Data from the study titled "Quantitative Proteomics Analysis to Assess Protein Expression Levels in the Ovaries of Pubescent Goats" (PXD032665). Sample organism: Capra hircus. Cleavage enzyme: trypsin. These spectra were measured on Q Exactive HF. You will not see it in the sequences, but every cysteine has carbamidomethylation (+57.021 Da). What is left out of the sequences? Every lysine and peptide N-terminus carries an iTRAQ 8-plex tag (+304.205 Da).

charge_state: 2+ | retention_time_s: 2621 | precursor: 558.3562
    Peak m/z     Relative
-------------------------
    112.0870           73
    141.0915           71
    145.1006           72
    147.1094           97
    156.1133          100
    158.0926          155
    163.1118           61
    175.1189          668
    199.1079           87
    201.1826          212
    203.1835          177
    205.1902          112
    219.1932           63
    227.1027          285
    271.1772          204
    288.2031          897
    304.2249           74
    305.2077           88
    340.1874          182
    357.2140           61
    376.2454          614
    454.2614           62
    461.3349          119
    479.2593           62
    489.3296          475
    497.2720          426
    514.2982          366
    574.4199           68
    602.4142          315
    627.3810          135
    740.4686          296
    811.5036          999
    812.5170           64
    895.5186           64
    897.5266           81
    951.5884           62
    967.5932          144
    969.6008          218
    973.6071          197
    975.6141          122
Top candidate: ALLPELR - more likely than not; or AIIPELR - less likely
Annotated peaks (best match): 112.0870 = imm R-NH3 | 158.0926 = y1-NH3 | 175.1189 = y1 | 199.1079 = int. PE-CO | 227.1027 = int. PE | 271.1772 = y2-NH3 | 288.2031 = y2 | 340.1874 = int. LPE | 376.2454 = b1 | 461.3349 = a2 | 489.3296 = b2 | 497.2720 = y4-NH3 | 514.2982 = y4 | 574.4199 = a3 | 602.4142 = b3 | 627.3810 = y5 | 740.4686 = y6